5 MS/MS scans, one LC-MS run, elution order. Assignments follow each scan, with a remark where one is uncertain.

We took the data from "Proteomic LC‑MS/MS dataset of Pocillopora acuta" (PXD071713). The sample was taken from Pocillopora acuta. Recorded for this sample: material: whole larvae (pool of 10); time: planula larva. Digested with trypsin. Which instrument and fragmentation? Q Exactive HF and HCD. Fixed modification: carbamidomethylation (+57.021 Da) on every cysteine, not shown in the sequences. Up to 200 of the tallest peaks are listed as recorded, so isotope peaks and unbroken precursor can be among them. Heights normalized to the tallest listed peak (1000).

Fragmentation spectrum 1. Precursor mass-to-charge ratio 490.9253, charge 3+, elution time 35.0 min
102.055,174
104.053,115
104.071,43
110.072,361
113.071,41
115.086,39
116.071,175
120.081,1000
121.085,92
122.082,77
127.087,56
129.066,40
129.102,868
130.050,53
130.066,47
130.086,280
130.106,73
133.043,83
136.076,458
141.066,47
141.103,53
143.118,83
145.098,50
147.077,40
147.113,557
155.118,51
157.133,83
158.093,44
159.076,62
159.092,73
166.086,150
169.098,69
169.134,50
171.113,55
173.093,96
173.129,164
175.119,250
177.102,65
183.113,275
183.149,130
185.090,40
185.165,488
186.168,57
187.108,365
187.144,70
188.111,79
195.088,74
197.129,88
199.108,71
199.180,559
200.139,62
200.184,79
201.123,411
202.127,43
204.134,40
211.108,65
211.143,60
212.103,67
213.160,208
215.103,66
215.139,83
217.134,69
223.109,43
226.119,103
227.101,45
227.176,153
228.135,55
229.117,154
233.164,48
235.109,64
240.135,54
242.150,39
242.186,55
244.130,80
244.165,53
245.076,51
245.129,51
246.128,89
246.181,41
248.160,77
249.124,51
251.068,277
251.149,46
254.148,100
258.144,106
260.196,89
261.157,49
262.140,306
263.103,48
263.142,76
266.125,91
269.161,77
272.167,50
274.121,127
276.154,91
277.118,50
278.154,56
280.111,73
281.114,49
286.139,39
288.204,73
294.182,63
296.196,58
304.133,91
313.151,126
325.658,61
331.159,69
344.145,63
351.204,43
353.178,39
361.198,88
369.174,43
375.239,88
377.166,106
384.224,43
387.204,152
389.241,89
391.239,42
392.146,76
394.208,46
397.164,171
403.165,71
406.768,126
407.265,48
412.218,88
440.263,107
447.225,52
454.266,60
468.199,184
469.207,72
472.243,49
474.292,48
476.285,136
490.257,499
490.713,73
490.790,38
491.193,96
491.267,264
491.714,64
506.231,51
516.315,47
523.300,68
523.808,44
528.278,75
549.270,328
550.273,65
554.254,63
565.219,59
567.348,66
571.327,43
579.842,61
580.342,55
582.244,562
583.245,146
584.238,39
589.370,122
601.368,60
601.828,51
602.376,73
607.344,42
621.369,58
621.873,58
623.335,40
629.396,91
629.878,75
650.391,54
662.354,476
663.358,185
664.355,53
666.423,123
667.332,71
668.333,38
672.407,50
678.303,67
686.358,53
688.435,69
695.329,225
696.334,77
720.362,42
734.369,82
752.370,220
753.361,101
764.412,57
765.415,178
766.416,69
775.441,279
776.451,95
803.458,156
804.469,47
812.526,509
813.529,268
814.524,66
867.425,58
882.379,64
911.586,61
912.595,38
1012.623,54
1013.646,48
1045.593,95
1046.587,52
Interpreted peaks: 147.11 is y1, 276.15 is y2, 389.24 is y3, 549.27 is y4, 662.35 is y5, 775.44 is y6, 195.09 is b2, 266.13 is b3, 397.16 is b4, 468.20 is b5, 582.24 is b6, 695.33 is b7, 129.10 is y1-H2O, 130.09 is y1-NH3, 258.14 is y2-H2O, 130.07 is y2-NH3++, 565.22 is b6-NH3, 678.30 is b7-NH3, 554.25 is a6, 667.33 is a7, 274.12 is AMA internal, 387.20 is LIC internal, 403.17 is CLE internal, 102.06 is immonium E, 104.05 is immonium M, 110.07 is immonium H, 133.04 is immonium C(cam), 469.21 is b5 M+1, 550.27 is y4 M+1, 583.25 is b6 M+1, 663.36 is y5 M+1, 668.33 is a7 M+1, 696.33 is b7 M+1, 776.45 is y6 M+1
Top candidate: HGAMANILICLEK as its M+1 isotope
Reliability: 0.99
Calculated monoisotopic mass: 1468.7530 Da

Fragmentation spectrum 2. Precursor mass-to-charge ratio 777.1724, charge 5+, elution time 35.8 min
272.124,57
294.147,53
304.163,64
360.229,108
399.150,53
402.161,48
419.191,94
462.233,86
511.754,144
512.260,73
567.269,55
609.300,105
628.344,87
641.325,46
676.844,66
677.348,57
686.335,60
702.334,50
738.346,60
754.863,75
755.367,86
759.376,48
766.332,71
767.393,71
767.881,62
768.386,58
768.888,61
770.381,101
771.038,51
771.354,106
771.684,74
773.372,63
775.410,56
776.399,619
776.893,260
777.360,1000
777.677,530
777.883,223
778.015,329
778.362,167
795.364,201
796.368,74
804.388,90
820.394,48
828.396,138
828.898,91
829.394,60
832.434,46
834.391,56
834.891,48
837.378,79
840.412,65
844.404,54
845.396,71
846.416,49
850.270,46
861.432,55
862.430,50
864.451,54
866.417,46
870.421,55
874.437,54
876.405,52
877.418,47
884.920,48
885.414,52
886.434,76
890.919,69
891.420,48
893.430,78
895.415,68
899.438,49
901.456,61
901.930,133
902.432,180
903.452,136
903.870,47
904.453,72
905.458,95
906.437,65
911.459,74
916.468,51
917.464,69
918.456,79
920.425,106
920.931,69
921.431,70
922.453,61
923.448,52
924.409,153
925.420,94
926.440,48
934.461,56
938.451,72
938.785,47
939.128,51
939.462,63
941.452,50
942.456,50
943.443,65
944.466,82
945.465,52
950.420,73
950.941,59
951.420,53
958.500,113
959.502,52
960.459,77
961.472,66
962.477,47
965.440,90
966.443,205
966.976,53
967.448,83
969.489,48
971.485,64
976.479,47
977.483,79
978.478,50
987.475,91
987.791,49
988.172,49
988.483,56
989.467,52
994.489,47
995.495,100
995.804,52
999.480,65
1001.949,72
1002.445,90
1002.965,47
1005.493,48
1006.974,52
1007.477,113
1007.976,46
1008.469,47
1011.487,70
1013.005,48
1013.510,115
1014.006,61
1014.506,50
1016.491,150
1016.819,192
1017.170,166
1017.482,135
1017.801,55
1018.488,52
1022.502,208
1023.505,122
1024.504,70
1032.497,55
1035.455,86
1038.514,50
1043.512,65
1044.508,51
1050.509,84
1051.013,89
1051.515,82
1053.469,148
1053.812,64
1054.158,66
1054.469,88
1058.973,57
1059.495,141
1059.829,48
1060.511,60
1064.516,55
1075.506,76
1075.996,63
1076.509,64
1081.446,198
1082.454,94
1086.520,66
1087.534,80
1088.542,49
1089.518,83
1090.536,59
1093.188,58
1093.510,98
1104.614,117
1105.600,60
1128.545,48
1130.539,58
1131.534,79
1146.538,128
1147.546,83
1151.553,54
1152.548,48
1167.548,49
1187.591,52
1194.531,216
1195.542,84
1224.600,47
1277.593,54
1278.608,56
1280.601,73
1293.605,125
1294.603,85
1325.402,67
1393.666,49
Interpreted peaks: 294.15 is y2, 1022.50 is y8, 511.75 is y8++, 1151.55 is y9, 1280.60 is y10, 1393.67 is y11, 1007.48 is y16++, 755.37 is y18+++, 1224.60 is y20++, 840.41 is y21+++, 1059.50 is y27+++, 1093.19 is y28+++, 304.16 is b3, 419.19 is b4, 920.43 is b9, 934.46 is b18++, 958.50 is y8-CH4SO, 1005.49 is y8-NH3, 567.27 is y9-H2O++, 773.37 is parent-H2O^5, 512.26 is y8++ M+1, 921.43 is b9 M+1, 959.50 is y8-CH4SO M+1, 1007.98 is y16++ M+1, 1008.47 is y16++ M+2, 1023.51 is y8 M+1, 1024.50 is y8 M+2, 1059.83 is y27+++ M+1, 1152.55 is y9 M+1
Top candidate: FGVDANTQSFTGHALALHLNDDYLEEPCKETLM(+15.99)K as its M+1 isotope
Reliability: 0.80

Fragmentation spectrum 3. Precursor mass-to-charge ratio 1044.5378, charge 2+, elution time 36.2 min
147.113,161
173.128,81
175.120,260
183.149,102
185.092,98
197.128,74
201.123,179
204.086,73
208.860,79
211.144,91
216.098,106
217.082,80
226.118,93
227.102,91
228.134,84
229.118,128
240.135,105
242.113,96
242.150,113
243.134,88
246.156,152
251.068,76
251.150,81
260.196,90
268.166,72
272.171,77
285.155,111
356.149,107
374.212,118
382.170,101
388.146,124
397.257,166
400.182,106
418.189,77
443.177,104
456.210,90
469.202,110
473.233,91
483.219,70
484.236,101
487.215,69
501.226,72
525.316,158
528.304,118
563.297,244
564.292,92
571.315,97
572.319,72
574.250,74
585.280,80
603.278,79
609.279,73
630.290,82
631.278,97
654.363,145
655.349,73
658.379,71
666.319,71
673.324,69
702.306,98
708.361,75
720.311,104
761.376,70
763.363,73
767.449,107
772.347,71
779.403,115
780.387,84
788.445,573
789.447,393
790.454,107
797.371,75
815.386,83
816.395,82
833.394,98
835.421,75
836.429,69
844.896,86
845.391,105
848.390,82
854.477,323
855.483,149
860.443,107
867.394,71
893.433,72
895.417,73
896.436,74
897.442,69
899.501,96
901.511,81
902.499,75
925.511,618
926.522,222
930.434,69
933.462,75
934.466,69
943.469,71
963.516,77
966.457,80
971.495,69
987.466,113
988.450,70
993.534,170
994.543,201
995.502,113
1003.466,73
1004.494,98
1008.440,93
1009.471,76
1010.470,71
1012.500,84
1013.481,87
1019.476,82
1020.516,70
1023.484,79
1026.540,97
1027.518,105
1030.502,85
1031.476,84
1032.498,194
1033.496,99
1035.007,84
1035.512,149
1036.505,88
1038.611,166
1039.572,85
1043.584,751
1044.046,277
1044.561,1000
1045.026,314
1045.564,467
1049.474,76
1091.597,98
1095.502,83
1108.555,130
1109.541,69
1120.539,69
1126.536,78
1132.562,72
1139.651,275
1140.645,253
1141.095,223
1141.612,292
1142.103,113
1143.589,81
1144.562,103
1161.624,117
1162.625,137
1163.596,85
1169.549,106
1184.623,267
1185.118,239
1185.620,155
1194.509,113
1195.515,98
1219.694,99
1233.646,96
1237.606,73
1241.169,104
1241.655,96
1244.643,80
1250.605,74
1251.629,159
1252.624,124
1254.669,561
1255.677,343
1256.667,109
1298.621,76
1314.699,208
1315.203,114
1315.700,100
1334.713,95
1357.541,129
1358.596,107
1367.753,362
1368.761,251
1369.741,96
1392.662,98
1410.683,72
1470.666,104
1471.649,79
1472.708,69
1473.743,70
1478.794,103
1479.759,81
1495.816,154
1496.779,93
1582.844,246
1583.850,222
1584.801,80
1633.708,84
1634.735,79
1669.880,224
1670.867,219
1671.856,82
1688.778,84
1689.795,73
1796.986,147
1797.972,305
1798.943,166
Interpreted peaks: 147.11 is y1, 260.20 is y2, 397.26 is y3, 525.32 is y4, 654.36 is y5, 767.45 is y6, 854.48 is y7, 925.51 is y8, 1038.61 is y9, 1139.65 is y10, 1254.67 is y11, 1367.75 is y12, 1495.82 is y13, 1582.84 is y14, 1669.88 is y15, 418.19 is b5, 720.31 is b8, 833.39 is b9, 1049.47 is b11, 1478.79 is y13-NH3, 185.09 is b2-H2O, 242.11 is b3-H2O, 400.18 is b5-H2O, 487.22 is b6-H2O, 574.25 is b7-H2O, 702.31 is b8-H2O, 815.39 is b9-H2O, 1031.48 is b11-H2O, 1144.56 is b12-H2O, 1035.51 is parent-NH3++, 216.10 is GSA internal, 816.40 is b9-H2O M+1, 855.48 is y7 M+1, 926.52 is y8 M+1, 1140.65 is y10 M+1, 1255.68 is y11 M+1, 1368.76 is y12 M+1, 1583.85 is y14 M+1
Top candidate: TTGSASSQLDTIASLEQHLK as its M+1 isotope
Reliability: 0.99
Calculated monoisotopic mass: 2086.0542 Da

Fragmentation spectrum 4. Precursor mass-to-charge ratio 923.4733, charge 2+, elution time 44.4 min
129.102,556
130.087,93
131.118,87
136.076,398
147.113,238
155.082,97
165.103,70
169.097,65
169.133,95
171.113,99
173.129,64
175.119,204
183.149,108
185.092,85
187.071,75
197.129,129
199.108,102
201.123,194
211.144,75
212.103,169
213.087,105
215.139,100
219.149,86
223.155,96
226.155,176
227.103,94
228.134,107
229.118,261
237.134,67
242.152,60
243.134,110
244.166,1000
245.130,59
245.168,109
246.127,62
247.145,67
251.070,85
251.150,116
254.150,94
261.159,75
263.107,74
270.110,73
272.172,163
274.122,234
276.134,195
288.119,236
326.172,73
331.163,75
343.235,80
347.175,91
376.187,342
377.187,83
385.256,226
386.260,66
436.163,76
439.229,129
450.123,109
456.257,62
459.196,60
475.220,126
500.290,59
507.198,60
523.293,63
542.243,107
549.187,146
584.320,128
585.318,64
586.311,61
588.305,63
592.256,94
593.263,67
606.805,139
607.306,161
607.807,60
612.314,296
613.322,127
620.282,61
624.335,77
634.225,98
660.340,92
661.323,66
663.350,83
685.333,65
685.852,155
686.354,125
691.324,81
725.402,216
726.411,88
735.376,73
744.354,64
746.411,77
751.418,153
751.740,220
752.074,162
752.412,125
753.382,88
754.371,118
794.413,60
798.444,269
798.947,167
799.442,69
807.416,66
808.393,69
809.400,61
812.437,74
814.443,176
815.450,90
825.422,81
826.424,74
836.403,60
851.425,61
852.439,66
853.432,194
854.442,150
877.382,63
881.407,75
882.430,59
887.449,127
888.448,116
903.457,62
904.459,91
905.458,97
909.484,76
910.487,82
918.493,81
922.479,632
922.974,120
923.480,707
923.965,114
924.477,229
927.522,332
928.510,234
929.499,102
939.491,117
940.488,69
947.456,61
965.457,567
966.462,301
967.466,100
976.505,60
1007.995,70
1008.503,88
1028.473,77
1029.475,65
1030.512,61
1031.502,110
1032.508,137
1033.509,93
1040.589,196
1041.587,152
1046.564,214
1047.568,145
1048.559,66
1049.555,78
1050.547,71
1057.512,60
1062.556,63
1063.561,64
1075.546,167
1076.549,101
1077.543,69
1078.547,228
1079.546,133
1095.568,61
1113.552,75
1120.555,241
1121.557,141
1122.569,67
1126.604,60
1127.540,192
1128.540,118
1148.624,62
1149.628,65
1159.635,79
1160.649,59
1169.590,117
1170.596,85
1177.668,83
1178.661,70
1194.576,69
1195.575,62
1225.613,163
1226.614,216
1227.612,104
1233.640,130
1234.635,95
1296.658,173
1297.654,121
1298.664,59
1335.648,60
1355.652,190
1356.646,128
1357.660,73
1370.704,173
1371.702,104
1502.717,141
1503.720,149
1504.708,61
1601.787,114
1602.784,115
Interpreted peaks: 147.11 is y1, 244.17 is y2, 343.24 is y3, 918.49 is y8, 1120.56 is y10, 1233.64 is y11, 1370.70 is y12, 685.85 is y12++, 229.12 is b2, 376.19 is b3, 612.31 is b5, 725.40 is b6, 812.44 is b7, 1169.59 is b10, 1226.61 is b11, 1355.65 is b12, 1502.72 is b13, 1601.79 is b14, 129.10 is y1-H2O, 130.09 is y1-NH3, 226.16 is y2-H2O, 794.41 is b7-H2O, 201.12 is a2, 584.32 is a5, 922.97 is parent++, 245.17 is y2 M+1, 377.19 is b3 M+1, 585.32 is a5 M+1, 613.32 is b5 M+1, 686.35 is y12++ M+1, 726.41 is b6 M+1, 923.48 is parent++ M+1, 1121.56 is y10 M+1, 1122.57 is y10 M+2, 1170.60 is b10 M+1, 1227.61 is b11 M+1, 1234.64 is y11 M+1, 1356.65 is b12 M+1, 1357.66 is b12 M+2, 1371.70 is y12 M+1, 1503.72 is b13 M+1, 1602.78 is b14 M+1
Top candidate: DIFVHISDIEGEFVPK as its M+1 isotope
Reliability: 0.99
Calculated monoisotopic mass: 1843.9356 Da

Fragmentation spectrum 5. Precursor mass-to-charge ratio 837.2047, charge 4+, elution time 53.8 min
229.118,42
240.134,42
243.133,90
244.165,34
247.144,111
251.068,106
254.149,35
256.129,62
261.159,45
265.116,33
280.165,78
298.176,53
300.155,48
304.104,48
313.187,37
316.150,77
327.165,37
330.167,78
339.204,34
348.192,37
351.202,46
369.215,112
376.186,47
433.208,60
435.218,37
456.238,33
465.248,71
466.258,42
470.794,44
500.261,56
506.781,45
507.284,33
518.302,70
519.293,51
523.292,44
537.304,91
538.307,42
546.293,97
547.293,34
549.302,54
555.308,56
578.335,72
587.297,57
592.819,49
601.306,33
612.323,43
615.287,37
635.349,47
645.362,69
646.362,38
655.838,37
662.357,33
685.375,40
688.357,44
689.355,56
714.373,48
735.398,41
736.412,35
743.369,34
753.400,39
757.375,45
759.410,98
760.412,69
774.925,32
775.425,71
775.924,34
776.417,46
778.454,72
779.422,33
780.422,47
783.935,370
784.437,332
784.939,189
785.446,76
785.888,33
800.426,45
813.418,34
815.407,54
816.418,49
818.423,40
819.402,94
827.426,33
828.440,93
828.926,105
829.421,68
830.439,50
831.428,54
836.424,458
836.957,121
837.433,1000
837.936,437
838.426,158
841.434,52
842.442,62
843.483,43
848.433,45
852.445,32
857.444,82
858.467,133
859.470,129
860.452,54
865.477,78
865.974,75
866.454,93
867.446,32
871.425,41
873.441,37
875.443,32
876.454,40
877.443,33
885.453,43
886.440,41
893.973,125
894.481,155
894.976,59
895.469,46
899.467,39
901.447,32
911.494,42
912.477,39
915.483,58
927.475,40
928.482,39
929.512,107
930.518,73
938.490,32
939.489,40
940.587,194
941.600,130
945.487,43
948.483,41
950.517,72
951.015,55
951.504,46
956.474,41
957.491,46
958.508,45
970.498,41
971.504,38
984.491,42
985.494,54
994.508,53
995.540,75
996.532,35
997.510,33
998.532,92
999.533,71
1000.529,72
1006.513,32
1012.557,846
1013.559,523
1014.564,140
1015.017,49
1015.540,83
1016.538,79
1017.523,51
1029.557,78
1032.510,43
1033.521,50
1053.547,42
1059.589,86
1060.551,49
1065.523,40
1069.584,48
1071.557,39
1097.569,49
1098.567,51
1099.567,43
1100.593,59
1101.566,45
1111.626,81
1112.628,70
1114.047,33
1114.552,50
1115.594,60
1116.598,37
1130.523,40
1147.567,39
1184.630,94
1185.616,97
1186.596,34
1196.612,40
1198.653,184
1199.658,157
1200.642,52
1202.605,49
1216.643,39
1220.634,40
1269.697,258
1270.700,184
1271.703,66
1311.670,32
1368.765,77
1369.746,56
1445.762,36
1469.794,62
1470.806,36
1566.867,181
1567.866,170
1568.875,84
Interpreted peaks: 351.20 is y3, 465.25 is y4, 578.34 is y5, 778.45 is y7, 1012.56 is y9, 506.78 is y9++, 1111.63 is y10, 1198.65 is y11, 1269.70 is y12, 635.35 is y12++, 1368.77 is y13, 1469.79 is y14, 735.40 is y14++, 1566.87 is y15, 783.94 is y15++, 865.48 is y16++, 893.97 is y17++, 950.52 is y18++, 247.14 is b2, 376.19 is b3, 433.21 is b4, 546.29 is b5, 645.36 is b6, 759.41 is b7, 858.47 is b8, 929.51 is b9, 1115.59 is b11, 995.54 is y9-NH3, 774.93 is y15-H2O++, 775.43 is y15-NH3++, 885.45 is y17-NH3++, 1006.51 is y19-NH3++, 841.43 is b8-NH3, 911.49 is b9-H2O, 912.48 is b9-NH3, 998.53 is b10-H2O, 1098.57 is b11-NH3, 1184.63 is b12-H2O, 1185.62 is b12-NH3, 348.19 is a3, 229.12 is VE internal, 243.13 is LE internal, 280.17 is PTV-H2O internal, 298.18 is PTV internal, 300.16 is EGI internal, 313.19 is VNV internal, 330.17 is SLE internal, 369.22 is PTVA internal, 662.36 is PHSIIN internal, 507.28 is y9++ M+1, 547.29 is b5 M+1, 646.36 is b6 M+1, 760.41 is b7 M+1, 775.92 is y15-NH3++ M+1, 784.44 is y15++ M+1, 784.94 is y15++ M+2, 785.45 is y15++ M+3, 842.44 is b8-NH3 M+1, 859.47 is b8 M+1, 865.97 is y16++ M+1, 894.48 is y17++ M+1, 894.98 is y17++ M+2, 930.52 is b9 M+1, 951.02 is y18++ M+1, 999.53 is b10-H2O M+1, 1000.53 is b10-H2O M+2, 1013.56 is y9 M+1, 1014.56 is y9 M+2, 1099.57 is b11-NH3 M+1, 1112.63 is y10 M+1, 1116.60 is b11 M+1, 1199.66 is y11 M+1, 1270.70 is y12 M+1, 1271.70 is y12 M+2, 1470.81 is y14 M+1, 1567.87 is y15 M+1, 1568.88 is y15 M+2
Top candidate: FVEGIVNVASVSLEIGYPTVASVPHSIINGFK as its M+2 isotope
Reliability: 0.99
Calculated monoisotopic mass: 3342.7864 Da